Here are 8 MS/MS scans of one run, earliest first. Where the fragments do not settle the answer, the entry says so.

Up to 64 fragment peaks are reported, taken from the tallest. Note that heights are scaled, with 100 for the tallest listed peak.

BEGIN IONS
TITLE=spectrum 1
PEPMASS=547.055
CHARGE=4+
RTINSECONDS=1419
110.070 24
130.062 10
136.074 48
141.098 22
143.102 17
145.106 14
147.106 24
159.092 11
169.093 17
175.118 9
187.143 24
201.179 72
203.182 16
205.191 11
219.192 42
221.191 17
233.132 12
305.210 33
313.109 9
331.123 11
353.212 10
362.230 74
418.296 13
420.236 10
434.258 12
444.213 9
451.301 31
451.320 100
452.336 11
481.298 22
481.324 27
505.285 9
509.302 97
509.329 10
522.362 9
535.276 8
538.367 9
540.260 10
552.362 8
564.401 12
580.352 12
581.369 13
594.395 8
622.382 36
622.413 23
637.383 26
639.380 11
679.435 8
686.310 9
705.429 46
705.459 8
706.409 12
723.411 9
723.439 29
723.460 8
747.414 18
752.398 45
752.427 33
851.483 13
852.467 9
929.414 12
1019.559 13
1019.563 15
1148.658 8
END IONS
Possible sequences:
  [iTRAQ8plex]-GFLTINSQPAVN[Deamidated]GEK[iTRAQ8plex] picked at isotope +1 (medium, 70%)
  [iTRAQ8plex]-GFLTIN[Deamidated]SQPAVN[Deamidated]GEK[iTRAQ8plex] (very low, 10%)
  [iTRAQ8plex]-GFLTINSQ[Deamidated]PAVN[Deamidated]GEK[iTRAQ8plex] (very low, 5%)
Labelled peaks (first sequence): 451.320 y1, 509.302 b2, 362.230 b1, 705.429 b4-H2O, 752.398 y4, 622.382 b3, 305.210 cleaved tag, 723.439 b4, 637.383 y3, 1019.563 y7, 851.483 y5, 580.352 y2, 594.395 a3

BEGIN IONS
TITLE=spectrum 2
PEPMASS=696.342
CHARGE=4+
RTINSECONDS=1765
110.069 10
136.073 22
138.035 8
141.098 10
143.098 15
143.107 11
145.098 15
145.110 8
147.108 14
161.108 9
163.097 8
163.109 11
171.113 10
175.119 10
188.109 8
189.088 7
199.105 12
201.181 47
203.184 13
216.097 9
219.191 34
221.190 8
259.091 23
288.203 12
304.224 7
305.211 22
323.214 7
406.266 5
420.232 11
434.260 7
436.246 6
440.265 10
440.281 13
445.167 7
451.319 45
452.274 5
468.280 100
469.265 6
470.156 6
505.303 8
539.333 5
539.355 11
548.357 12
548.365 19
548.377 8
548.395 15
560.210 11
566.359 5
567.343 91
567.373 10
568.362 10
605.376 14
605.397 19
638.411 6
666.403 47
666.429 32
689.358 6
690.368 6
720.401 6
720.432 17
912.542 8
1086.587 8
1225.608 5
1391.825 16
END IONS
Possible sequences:
  [iTRAQ8plex]-YVVPTMDDFSNTDSSVN[Deamidated]GPK[iTRAQ8plex] (fairly high, 85%)
  something else (very low, 15%)
Labelled peaks: 468.280 b1, 567.343 b2, 666.403 b3, 451.319 y1, 305.211 cleaved tag, 136.073 immonium Y, 605.397 y3, 548.365 y2, 720.432 y4, 440.281 a1, 539.355 a2, 638.411 a3, 1225.608 b8

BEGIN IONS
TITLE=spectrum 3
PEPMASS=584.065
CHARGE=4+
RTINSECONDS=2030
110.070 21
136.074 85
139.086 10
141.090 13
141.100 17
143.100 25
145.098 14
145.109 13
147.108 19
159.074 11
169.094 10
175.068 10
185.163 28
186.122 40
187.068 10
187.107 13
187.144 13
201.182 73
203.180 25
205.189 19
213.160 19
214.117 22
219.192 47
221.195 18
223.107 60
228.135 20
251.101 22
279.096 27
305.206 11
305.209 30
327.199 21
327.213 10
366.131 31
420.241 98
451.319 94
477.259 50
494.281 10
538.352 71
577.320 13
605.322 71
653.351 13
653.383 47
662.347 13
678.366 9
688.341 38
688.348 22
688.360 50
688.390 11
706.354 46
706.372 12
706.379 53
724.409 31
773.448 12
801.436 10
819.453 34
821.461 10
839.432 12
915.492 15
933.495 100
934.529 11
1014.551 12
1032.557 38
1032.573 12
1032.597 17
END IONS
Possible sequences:
  [iTRAQ8plex]-N[Deamidated]GQTLNVLVSYDAN[Deamidated]SK[iTRAQ8plex] (high, 98%)
Labelled peaks: 933.495 b6, 420.241 b1, 451.319 y1, 136.074 immonium Y, 538.352 y2, 605.322 b3, 223.107 int SY-CO, 688.360 b4-H2O, 477.259 b2, 653.383 y3, 1032.557 b7, 819.453 b5, 366.131 int SYD, 724.409 y4, 185.163 int VL-CO, 279.096 int YD, 214.117 int NV, 251.101 int SY, 228.135 int LN, 213.160 int VL, 915.492 b6-H2O, 187.107 int VS, 577.320 a3, 1014.551 b7-H2O, 706.372 b4, 839.432 y5, 801.436 b5-H2O

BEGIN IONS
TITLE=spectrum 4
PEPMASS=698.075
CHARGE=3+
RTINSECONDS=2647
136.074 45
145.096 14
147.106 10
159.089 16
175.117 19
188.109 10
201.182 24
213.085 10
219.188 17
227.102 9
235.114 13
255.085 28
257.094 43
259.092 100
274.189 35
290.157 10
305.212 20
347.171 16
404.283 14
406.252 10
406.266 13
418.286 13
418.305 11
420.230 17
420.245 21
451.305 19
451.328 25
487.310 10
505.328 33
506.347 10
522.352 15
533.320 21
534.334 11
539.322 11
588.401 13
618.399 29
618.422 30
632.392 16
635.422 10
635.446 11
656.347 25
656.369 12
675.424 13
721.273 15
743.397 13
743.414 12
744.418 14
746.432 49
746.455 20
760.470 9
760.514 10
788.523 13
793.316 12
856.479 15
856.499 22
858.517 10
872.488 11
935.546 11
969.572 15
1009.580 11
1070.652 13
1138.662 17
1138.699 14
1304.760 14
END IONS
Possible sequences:
  [iTRAQ8plex]-LVASLPHGGVLLLEN[Deamidated]VR (low, 40%)
  something else (low, 60%)
Labelled peaks: 274.189 y2, 420.245 y7-H2O++, 305.212 cleaved tag, 175.117 y1, 744.418 y6, 588.401 b3, 675.424 b4, 788.523 b5, 760.514 a5

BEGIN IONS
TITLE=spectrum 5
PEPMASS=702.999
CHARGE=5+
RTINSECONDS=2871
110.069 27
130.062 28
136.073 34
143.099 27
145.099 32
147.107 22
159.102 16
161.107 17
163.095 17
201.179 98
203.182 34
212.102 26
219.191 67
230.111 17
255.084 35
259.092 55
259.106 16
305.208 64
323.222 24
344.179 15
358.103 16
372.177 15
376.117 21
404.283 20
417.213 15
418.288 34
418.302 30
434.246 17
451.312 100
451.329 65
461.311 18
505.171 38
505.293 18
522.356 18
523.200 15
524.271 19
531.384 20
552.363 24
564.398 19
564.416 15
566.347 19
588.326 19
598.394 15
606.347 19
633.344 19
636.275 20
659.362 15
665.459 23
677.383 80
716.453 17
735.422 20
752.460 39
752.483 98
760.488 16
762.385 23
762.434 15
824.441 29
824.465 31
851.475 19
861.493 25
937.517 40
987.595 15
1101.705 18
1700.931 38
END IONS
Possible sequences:
  [iTRAQ8plex]-EATAFLLDVLK[iTRAQ8plex]PNLPEHGYLQTK[iTRAQ8plex] picked at isotope +1 (fairly high, 85%)
  something else (very low, 15%)
Labelled peaks: 451.312 y1, 677.383 b4, 937.517 b6, 1700.931 y12, 136.073 immonium Y, 824.441 b5, 110.069 immonium H, 552.363 y2, 588.326 b3-H2O, 606.347 b3, 505.293 b2, 760.488 int DVLK[iTRAQ8plex], 659.362 b4-H2O

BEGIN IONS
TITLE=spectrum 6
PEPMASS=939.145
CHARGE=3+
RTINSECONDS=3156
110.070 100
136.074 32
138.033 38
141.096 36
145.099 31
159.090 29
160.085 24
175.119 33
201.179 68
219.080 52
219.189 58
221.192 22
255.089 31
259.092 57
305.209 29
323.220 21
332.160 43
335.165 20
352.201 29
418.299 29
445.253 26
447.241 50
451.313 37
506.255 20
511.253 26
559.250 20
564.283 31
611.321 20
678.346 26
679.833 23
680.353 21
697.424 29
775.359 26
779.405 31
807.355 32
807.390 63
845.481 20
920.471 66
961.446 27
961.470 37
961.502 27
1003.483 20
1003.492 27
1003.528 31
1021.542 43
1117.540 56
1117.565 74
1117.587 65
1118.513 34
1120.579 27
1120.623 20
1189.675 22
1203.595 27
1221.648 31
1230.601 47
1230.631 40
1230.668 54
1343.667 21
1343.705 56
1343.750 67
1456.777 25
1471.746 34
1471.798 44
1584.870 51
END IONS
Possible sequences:
  [iTRAQ8plex]-SGDGGEITVTHLLLGVWAQEGSAGR picked at isotope +1 (high, 99%)
Labelled peaks: 110.070 immonium H, 920.471 b7, 1117.587 y22-NH3++, 807.390 b6, 1343.705 y13, 1117.540 y11, 1584.870 b13, 1230.631 y12, 1471.746 b12, 175.119 y1, 564.283 b3, 1221.648 b10, 159.090 immonium W, 1203.595 b10-H2O, 961.446 y9, 1120.579 b9, 1003.492 b8-H2O, 678.346 b5, 775.359 y8, 1456.777 y14, 679.833 b11++, 559.250 y6-NH3

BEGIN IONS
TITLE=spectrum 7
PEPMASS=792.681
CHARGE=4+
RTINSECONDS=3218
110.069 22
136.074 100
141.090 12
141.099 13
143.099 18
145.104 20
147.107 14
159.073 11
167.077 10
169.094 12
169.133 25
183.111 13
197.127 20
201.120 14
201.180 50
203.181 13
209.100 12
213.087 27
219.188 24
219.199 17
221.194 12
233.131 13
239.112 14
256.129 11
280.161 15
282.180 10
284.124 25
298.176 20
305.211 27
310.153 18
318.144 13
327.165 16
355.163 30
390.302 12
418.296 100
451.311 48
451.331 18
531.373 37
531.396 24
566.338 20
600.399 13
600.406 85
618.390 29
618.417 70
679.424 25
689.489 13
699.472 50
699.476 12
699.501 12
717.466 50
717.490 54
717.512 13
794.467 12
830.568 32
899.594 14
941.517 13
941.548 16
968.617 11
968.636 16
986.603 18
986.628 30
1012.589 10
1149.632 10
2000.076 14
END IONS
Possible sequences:
  [iTRAQ8plex]-ILSVISSYPNAAPVTVTHAFDLDK[iTRAQ8plex] picked at isotope +1 (low, 50%)
  [iTRAQ8plex]-ILSVISSYPN[Deamidated]AAPVTVTHAFDLDK[iTRAQ8plex] (very low, 35%)
  something else (very low, 15%)
The 1 Da shift has two readings: isotope or deamidation.
Labelled peaks (first sequence): 136.074 immonium Y, 418.296 b1, 600.406 b3-H2O, 618.417 b3, 717.490 b4, 699.472 b4-H2O, 451.311 y1, 531.373 b2, 830.568 b5, 986.628 b7-H2O, 305.211 cleaved tag, 679.424 y3, 169.133 int PV-CO, 110.069 immonium H, 197.127 int PV, 566.338 y2, 298.176 int PVT, 310.153 int THA, 899.594 b6-H2O, 2000.076 y16, 239.112 int TH, 689.489 a4, 941.517 y5, 794.467 y4, 390.302 a1, 1149.632 y7

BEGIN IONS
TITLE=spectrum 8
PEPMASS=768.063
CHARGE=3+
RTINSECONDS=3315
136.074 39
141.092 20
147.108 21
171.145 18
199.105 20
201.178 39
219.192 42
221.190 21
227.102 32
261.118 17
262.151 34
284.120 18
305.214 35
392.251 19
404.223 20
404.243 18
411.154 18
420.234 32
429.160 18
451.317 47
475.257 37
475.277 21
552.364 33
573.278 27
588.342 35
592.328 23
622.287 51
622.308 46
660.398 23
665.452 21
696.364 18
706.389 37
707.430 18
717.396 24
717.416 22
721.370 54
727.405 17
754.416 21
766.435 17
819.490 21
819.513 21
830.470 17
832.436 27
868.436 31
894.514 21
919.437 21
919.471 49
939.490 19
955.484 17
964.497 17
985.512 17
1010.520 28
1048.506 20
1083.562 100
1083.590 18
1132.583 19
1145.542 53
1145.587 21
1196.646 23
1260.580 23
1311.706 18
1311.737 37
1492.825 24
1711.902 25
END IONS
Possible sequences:
  VVLGFLNSLVDPESDELAAASR (fairly high, 90%)
Labelled peaks: 1145.542 y11, 622.287 y12-NH3++, 475.257 y5, 588.342 y6, 262.151 y2, 573.278 y11++, 717.396 y7, 1260.580 y12, 919.437 y9, 404.223 y4, 1048.506 y10, 429.160 int DPES, 830.470 b8

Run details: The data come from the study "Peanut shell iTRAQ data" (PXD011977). The biological material was derived from Arachis hypogaea. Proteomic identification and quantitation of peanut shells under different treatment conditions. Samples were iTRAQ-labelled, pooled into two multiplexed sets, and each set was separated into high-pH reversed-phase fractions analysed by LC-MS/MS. Sample details: run type: fraction series; material: shell; extract: high-pH reversed-phase peptide fraction; itraq channels: mixed treatment conditions. Digested with trypsin. Instrument used: TripleTOF 5600.